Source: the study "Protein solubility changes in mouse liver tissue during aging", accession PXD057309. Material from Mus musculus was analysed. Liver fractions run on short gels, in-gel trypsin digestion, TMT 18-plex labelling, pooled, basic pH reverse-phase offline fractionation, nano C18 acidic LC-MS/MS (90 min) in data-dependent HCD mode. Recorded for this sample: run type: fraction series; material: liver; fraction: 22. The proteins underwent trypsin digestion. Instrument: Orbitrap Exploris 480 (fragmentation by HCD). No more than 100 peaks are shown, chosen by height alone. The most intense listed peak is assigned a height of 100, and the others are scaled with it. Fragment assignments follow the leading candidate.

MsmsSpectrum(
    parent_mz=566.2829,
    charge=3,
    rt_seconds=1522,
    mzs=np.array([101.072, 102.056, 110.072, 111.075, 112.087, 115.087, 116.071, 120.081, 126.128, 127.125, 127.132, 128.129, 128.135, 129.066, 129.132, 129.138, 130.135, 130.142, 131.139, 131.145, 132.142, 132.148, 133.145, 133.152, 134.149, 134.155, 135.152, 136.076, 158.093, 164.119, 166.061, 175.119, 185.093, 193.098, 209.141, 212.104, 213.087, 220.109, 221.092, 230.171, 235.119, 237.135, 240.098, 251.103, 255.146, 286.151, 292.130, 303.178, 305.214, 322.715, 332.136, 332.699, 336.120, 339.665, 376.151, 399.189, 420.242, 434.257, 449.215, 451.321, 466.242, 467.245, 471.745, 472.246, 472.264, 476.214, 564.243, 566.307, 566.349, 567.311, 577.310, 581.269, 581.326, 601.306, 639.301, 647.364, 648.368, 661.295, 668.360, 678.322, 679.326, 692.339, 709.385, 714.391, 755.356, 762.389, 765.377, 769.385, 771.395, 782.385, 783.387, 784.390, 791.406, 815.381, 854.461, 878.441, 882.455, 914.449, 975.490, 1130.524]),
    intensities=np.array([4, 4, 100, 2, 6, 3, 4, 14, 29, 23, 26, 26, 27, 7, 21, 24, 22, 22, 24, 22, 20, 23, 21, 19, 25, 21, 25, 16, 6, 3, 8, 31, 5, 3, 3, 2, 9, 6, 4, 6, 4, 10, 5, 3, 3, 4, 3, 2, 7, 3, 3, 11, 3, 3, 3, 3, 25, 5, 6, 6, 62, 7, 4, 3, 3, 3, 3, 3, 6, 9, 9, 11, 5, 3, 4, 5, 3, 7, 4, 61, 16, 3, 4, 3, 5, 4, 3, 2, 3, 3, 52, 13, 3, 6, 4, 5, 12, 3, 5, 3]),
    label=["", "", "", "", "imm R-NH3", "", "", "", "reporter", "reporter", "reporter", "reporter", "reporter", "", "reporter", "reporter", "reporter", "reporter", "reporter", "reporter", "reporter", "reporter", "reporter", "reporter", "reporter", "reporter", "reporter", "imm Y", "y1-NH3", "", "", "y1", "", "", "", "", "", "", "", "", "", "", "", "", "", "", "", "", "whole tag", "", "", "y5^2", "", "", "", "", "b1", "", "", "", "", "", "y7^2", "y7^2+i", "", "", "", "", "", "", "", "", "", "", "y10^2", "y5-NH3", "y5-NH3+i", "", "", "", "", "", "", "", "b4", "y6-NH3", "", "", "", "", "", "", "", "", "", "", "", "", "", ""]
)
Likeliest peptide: (tmtpro)-DGYDYDGYRLR (fairly high)
Precursor mass error: +5.4 ppm; Share of listed intensity explained: 48%; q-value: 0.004; Species: Mus musculus; Precursor neutral mass: 1695.827 Da; Order not shown by the fragments: G2-D4, Y5-D6, G7-L10